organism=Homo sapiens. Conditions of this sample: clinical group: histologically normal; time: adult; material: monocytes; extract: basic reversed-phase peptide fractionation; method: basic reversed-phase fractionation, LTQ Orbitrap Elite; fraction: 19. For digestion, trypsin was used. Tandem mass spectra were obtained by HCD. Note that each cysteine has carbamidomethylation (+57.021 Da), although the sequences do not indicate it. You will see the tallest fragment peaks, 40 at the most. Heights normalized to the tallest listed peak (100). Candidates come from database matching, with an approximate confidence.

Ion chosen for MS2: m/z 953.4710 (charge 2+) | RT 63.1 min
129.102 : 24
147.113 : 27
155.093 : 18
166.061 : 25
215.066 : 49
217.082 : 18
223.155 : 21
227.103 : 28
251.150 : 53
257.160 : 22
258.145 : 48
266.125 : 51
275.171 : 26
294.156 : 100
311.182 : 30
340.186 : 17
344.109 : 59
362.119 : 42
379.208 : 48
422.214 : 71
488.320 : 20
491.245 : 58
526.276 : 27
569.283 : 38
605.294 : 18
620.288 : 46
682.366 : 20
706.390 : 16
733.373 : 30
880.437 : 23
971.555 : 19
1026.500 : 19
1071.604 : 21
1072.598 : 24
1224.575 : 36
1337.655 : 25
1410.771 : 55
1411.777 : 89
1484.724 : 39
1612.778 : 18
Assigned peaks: y1+ 147.11, y2+ 275.17, y4+ 491.25, y5+ 620.29, y6+ 733.37, y7+ 880.44, y10+ 1224.58, y11+ 1337.66, y12+ 1484.72, y13+ 1612.78, b2+ 294.16, b3+ 422.21, b4+ 569.28, b5+ 682.37, b8+ 1026.50, y2-H2O+ 257.16, y2-NH3+ 258.15, a1+ 129.10, int. SE 217.08, int. HQ 266.13, int. HQFL 526.28
Peptide matches:
1. [Carbamyl]-IHQFLSEQFLESEQK (confidence 99%)
Modified residues: carbamylation on the N-terminus
Share of listed intensity explained: 54%
Bond coverage: 10 of 14
From protein: E3 ubiquitin-protein ligase DTX3L (DTX3L, Q8TDB6)
Position in protein: 184-198
Neutral mass: 1904.927 Da
Residues the ladder does not order: I1-H2, S6-Q8, S12-E13